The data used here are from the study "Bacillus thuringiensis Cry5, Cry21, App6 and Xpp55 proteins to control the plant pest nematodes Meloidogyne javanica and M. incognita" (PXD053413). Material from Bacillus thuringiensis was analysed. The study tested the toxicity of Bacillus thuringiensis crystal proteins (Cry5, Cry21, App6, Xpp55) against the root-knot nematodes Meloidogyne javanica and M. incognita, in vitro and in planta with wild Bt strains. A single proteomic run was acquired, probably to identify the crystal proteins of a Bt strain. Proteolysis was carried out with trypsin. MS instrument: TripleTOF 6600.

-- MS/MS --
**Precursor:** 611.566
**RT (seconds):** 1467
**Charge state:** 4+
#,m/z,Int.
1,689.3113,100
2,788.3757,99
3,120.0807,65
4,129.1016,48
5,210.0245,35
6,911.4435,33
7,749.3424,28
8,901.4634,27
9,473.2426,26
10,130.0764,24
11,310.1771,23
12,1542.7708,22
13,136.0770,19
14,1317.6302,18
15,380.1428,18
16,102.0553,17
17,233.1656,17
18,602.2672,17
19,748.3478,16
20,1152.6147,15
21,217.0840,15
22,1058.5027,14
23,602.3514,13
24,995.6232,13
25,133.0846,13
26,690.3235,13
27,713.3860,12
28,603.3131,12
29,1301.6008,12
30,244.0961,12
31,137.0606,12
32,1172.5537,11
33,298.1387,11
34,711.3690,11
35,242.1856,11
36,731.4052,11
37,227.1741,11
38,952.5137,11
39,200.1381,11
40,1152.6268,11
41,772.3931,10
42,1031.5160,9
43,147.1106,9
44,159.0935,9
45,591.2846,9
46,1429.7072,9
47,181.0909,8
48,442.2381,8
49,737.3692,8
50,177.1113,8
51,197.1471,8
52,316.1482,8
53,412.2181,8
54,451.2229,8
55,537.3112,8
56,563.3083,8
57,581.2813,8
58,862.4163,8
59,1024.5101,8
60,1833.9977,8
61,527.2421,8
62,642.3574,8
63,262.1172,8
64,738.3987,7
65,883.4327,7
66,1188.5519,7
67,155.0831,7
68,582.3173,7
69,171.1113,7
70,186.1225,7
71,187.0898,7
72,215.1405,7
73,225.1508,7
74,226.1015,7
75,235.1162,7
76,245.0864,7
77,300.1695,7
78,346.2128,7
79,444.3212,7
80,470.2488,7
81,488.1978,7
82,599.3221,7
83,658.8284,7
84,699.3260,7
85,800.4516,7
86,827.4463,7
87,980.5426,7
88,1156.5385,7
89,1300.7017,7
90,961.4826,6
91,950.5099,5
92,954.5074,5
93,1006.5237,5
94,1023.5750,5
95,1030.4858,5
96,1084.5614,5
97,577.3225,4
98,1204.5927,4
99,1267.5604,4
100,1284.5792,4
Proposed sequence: KLPNEKELAEFNEIVSEYYK (high)
Modified residues: none
Theoretical neutral mass: 2442.2319 Da
Matched intensity: 42%
Backbone bonds with an ion: 11 of 19
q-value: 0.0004
Fragment ions: 102.0553 -> E immonium; 120.0807 -> F immonium; 129.1016 -> y1-H2O; 136.0770 -> Y immonium; 147.1106 -> y1; 242.1856 -> b2; 298.1387 -> internal-VSE-H2O; 310.1771 -> y2; 316.1482 -> internal-VSE; 380.1428 -> internal-SEY; 442.2381 -> y7-H2O^2+; 473.2426 -> y3; 582.3173 -> b5; 689.3113 -> y5; 711.3690 -> internal-PNEKEL; 772.3931 -> y19^3+; 788.3757 -> y6; 901.4634 -> y7; 1023.5750 -> b9; 1152.6268 -> b10; 1542.7708 -> b13